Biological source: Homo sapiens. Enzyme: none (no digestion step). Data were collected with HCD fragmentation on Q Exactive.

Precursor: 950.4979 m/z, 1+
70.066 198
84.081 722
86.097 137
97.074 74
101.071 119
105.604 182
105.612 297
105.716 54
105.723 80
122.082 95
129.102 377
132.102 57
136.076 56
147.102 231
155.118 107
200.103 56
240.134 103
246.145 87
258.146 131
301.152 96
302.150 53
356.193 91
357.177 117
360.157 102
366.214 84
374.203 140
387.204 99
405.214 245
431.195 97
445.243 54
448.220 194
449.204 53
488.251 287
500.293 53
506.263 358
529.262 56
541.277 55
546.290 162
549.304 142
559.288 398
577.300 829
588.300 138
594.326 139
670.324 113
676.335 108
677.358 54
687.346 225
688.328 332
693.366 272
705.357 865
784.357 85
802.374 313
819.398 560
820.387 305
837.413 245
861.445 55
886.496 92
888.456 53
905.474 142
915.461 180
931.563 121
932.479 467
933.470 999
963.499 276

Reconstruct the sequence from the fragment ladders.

Since the precursor at m/z 950.4979 has charge 1+, its neutral mass is 949.491 Da.

Reading the y ions from the C-terminus, with water plus a proton (19.018) as the start:
y1 132.102: +113.084 = L/I
y2 246.145: +114.043 = N
y3 374.203: +128.058 = Q
y4 445.243: +71.040 = A
y5 546.290: +101.047 = T
y6 693.366: +147.076 = F
The gap from the last y ion to the whole peptide (MH+) is 257.13, which corresponds to a mass that would fit A + W, or E + K, or R + T

Reading from the N-terminal end, the b series starts at a proton (1.007):
b2 258.146: +257.139 = a mass that would fit E + K, or R + T
b3 405.214: +147.068 = F
b4 506.263: +101.049 = T
b5 577.300: +71.037 = A
b6 705.357: +128.057 = Q
b7 819.398: +114.041 = N
From the final b ion to the full peptide (MH+, water subtracted): 113.09 = L/I

Sequence with mass gaps: (257.139 Da)FTAQNL. Mass does not tell L from I, so L stands for either.

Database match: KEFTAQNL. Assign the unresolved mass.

- KE: calculated 257.138, observed 257.139
Its calculated mass is 949.487 Da, and the precursor gives 949.491.

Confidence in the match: almost certain
Explained peaks: 132.102 [y1]; 246.145 [y2]; 374.203 [y3]; 445.243 [y4]; 546.290 [y5]; 693.366 [y6]; 258.146 [b2]; 405.214 [b3]; 506.263 [b4]; 577.300 [b5]; 705.357 [b6]; 819.398 [b7]; 356.193 [y3-H2O]; 529.262 [y5-NH3]; 676.335 [y6-NH3]; 488.251 [b4-H2O]; 559.288 [b5-H2O]; 687.346 [b6-H2O]; 688.328 [b6-NH3]; 802.374 [b7-NH3]; 549.304 [a5]; 932.479 [precursor-H2O]; 933.470 [precursor-NH3]; 200.103 [int(AQ)]; 301.152 [int(TAQ)]; 448.220 [int(FTAQ)]; 449.204 [int(EFTA)]; 84.081 [imm. K-NH3]; 86.097 [imm. L/I]; 101.071 [imm. Q]